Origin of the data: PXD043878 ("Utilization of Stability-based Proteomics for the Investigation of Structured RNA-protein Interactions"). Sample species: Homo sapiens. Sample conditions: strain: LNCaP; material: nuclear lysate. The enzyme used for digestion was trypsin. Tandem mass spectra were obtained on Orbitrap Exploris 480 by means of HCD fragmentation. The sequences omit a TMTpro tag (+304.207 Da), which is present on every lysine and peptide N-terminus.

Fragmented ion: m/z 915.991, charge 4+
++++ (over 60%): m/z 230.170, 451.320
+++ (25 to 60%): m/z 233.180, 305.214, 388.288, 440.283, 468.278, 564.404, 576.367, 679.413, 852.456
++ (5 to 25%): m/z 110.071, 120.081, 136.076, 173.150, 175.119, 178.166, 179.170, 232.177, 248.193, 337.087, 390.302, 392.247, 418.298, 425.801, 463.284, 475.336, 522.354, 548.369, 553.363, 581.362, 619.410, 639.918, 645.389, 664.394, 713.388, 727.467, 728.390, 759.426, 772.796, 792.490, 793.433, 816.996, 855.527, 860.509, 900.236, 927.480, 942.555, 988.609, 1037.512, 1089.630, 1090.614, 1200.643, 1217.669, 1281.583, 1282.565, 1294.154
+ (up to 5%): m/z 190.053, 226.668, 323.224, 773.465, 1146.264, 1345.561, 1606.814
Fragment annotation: 120.081 [imm F], 136.076 [imm Y], 305.214 [cleaved tag], 440.283 [a1], 451.320 [y1], 468.278 [b1], 553.363 [a2], 564.404 [y2], 581.362 [b2], 664.394 [b3-64], 727.467 [y3], 728.390 [b3], 772.796 [y11(3+)], 816.996 [y8-17(2+)], 855.527 [y4], 942.555 [y5], 1037.512 [b6-64], 1089.630 [y6], 1200.643 [y7-17], 1217.669 [y7], 1281.583 [b8-64], 1345.561 [b8]
Leading candidate: YLM[Oxidation]EEDEDAYKKQFSQYIK 0.99
Modifications: oxidation on M3 | Elemental formula: C142[13C]28H262N28[15N]8O49S | Calculated mass: 3659.9539 Da | Share of listed intensity explained: 47% | Bonds covered: 11 of 18 | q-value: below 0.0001 | From protein: Large ribosomal subunit protein uL18 (RPL5, P46777) | Measured neutral mass: 3659.935 Da | Order taken from the database: E4-D8, A9-K12